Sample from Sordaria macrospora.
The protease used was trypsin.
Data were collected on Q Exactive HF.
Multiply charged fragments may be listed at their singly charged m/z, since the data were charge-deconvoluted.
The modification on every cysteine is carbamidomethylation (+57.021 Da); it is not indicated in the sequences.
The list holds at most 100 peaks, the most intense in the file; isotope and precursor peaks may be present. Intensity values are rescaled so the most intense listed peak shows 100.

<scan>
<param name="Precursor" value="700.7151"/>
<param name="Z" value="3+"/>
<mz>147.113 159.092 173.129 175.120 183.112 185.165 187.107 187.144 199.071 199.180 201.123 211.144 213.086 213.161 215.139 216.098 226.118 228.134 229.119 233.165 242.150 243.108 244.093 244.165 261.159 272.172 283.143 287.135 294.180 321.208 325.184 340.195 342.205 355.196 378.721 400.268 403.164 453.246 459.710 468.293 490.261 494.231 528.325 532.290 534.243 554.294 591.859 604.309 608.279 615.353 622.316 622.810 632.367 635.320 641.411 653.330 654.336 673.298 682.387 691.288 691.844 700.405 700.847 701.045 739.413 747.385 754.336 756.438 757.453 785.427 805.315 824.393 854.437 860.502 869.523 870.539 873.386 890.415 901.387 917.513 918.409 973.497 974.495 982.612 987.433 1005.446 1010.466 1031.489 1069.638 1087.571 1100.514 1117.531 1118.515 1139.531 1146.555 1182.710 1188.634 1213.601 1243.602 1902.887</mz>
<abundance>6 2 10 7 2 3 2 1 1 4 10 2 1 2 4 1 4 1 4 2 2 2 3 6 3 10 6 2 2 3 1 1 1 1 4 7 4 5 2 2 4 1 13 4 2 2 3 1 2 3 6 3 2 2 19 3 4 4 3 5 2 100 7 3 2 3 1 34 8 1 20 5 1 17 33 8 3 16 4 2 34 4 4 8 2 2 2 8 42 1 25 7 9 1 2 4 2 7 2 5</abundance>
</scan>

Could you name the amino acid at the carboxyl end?
R (arginine).

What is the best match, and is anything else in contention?
YFNHENIISILDIQKPR
Assignment confidence: 99%

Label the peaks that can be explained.
173.129: int. IS-28, 175.120: y1, 183.112: int. IS-18, 201.123: int. IS, 216.098: int. EN-28, 228.134: int. NI, 229.119: int. LD, 242.150: int. IQ, 244.093: int. EN, 272.172: y2, 283.143: a2, 321.208: y5^2+, 342.205: int. ILD, 378.721: y6^2+, 400.268: y3, 403.164: b6^2+, 459.710: b7^2+, 528.325: y4, 591.859: y10^2+, 641.411: y5, 691.288: b5, 739.413: y6-17, 756.438: y6, 805.315: b6, 869.523: y7, 890.415: a7, 901.387: b7-17, 918.409: b7, 982.612: y8, 1031.489: b8, 1069.638: y9, 1100.514: b9-18, 1118.515: b9, 1182.710: y10, 1213.601: b10-18